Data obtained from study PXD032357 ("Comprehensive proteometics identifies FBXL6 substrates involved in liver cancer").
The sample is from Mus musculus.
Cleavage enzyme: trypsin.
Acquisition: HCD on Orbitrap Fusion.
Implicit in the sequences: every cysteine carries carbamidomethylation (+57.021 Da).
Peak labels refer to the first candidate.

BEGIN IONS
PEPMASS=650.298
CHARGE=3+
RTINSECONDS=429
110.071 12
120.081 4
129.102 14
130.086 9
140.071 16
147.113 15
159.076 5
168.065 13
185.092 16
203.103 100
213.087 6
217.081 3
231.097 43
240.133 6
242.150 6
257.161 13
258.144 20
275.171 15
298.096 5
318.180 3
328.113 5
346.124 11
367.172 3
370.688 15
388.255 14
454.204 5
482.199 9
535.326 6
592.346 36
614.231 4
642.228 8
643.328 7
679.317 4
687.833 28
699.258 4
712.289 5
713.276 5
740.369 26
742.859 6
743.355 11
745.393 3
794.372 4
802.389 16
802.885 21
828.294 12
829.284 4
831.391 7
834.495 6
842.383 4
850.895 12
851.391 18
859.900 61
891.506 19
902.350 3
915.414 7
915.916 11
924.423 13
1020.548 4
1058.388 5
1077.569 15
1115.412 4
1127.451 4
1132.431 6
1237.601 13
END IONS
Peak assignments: 147.113 y(1) +K; 275.171 y(2) +Q; 388.255 y(3) +L; 535.326 y(4) +F; 592.346 y(5) +G; 891.506 y(7) +GK(gg); 1020.548 y(8) +E; 1077.569 y(9) +G; 1237.601 y(10) +C; 687.833 y(11)^2 +H; 802.389 y(13)^2 +TQ; 859.900 y(14)^2 +D; 924.423 y(15)^2 +E; 231.097 b(2) +TE; 346.124 b(3) +D; 712.289 b(6) +TQH; 1058.388 b(9) +CGE; 1115.412 b(10) +G; 129.102 y(1)-H2O; 130.086 y(1)-NH3; 257.161 y(2)-H2O; 258.144 y(2)-NH3; 679.317 y(11)-NH3^2; 742.859 y(12)-H2O^2; 743.355 y(12)-NH3^2; 850.895 y(14)-H2O^2; 851.391 y(14)-NH3^2; 915.414 y(15)-H2O^2; 915.916 y(15)-NH3^2; 213.087 b(2)-H2O; 328.113 b(3)-H2O; 203.103 a(2); 217.081 int DT; 242.150 int LQ; 298.096 int HC; 318.180 int GFL; 367.172 int TQH; 482.199 int DTQH; 110.071 Imm-H; 120.081 Imm-F; 802.885 y(13)^2 iso1
Proposed peptide: TEDTQHCGEGK(gg)GFLQK [99%]
Mods: a diglycine remnant of ubiquitin on K11
Monoisotopic mass: 1947.8745 Da
Explained intensity: 78%
Cleavages seen: 14 of 15
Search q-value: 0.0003
Protein: Sodium-coupled neutral amino acid transporter 3 (Slc38a3, Q9DCP2)
Residues: 35-50
Residues whose order the peaks leave open: T4-Q5